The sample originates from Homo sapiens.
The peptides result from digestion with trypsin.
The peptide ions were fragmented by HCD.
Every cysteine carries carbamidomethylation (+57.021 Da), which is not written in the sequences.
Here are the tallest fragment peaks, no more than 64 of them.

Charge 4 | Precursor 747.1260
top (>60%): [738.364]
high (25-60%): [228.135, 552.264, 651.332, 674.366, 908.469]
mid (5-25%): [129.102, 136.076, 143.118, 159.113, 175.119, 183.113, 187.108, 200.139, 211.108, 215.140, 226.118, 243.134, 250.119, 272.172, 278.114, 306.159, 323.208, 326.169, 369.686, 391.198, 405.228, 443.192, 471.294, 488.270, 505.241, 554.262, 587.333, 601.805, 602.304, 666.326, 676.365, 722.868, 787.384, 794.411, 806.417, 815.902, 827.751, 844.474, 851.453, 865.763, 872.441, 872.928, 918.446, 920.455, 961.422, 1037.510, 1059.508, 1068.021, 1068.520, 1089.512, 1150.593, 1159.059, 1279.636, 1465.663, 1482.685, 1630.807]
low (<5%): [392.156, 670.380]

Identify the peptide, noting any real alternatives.
LNYNPPKDDGSTYKIELEGISVM(+15.99)VMR
How sure: good, 95%

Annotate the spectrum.
Imm-Y (136.076) | internal SV-CO (159.113) | y(1) (175.119) | internal SV (187.108) | a(2) (200.139) | b(2)-NH3 (211.108) | internal IE-CO (215.140) | b(2) (228.135) | internal IE (243.134) | internal NY-CO (250.119) | internal NY (278.114) | y(2) (306.159) | internal PPK (323.208) | y(5)^2 (326.169) | y(6)^2 (369.686) | b(3) (391.198) | internal NYN (392.156) | y(3) (405.228) | b(4) (505.241) | y(4) (552.264) | y(5)-CH4SO (587.333) | y(5) (651.332) | y(6)-CH4SO (674.366) | y(6) (738.364) | y(22)^3 (827.751) | y(8)-CH4SO (844.474) | y(7) (851.453) | y(23)^3 (865.763) | y(8) (908.469) | b(16)^2 (918.446) | y(9) (1037.510) | b(19)-NH3^2 (1059.508) | b(19)^2 (1068.021) | b(19)^2 13C (1068.520) | y(10) (1150.593) | y(11) (1279.636) | b(13) (1465.663)

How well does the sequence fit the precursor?
Since the calculated m/z is 747.1229, the error works out to +4.2 ppm.

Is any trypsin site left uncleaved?
Missed sites: 2, after K7 and K14.

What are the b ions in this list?
b2, b3, b4, b13, b16 and b19.